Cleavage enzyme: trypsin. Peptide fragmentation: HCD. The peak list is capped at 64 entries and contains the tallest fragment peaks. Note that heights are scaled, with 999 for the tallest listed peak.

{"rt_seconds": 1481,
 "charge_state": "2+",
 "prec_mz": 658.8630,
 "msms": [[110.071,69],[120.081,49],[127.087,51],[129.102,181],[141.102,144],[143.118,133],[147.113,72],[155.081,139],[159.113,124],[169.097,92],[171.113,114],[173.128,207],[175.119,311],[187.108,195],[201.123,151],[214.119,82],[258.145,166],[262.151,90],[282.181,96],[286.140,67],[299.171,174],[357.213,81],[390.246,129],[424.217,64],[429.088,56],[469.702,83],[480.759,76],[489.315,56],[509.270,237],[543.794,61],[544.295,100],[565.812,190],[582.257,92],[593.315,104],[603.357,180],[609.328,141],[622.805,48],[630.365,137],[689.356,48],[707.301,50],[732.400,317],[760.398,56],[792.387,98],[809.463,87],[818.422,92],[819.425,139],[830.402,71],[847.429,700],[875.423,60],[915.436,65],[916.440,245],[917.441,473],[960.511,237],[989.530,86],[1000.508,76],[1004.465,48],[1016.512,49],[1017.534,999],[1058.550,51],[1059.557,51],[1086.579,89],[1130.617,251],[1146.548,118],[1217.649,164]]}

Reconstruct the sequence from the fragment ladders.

A precursor at m/z 658.8630 with charge 2+ means a neutral mass of 1315.711 Da.

y ladder as read from the C-terminus, with water plus a proton (19.018) as the base:
y1 175.119: +156.101 = R
y3 390.246: +215.127 = maybe K + S; order not shown
y4 489.315: +99.069 = V
y5 603.357: +114.042 = N
y6 732.400: +129.043 = E
y7 847.429: +115.029 = D
y8 960.511: +113.082 = L/I
y9 1017.534: +57.023 = G
y10 1130.617: +113.083 = L/I
y11 1217.649: +87.032 = S
Step from the final y ion to the whole peptide (MH+): 99.07 = V

Reading from the N-terminal end, the b series starts at a proton (1.007):
b2 187.108: +186.101 = maybe S + V; order not shown
b4 357.213: +170.105 = maybe A + V, or G + L/I; order not shown

Result: VSLGLDENV{215.127}R, incomplete where a mass is shown. L stands for leucine or isoleucine, which have the same mass.

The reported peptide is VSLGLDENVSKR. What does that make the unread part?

The gap of 215.127 is SK, calculated 215.127.
The whole peptide comes to 1315.710 Da, against 1315.711 measured.

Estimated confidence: confident
Identified fragments: 175.119 -> y(1) | 390.246 -> y(3) | 489.315 -> y(4) | 603.357 -> y(5) | 732.400 -> y(6) | 847.429 -> y(7) | 424.217 -> y(7)^2 | 960.511 -> y(8) | 480.759 -> y(8)^2 | 1017.534 -> y(9) | 509.270 -> y(9)^2 | 1130.617 -> y(10) | 565.812 -> y(10)^2 | 1217.649 -> y(11) | 609.328 -> y(11)^2 | 187.108 -> b(2) | 357.213 -> b(4) | 830.402 -> y(7)-17 | 1000.508 -> y(9)-17 | 169.097 -> b(2)-18 | 282.181 -> b(3)-18 | 159.113 -> a(2) | 143.118 -> internal LG-28 | 171.113 -> internal LG | 173.128 -> internal SL-28 | 201.123 -> internal SL | 214.119 -> internal NV | 258.145 -> internal SLG | 286.140 -> internal GLD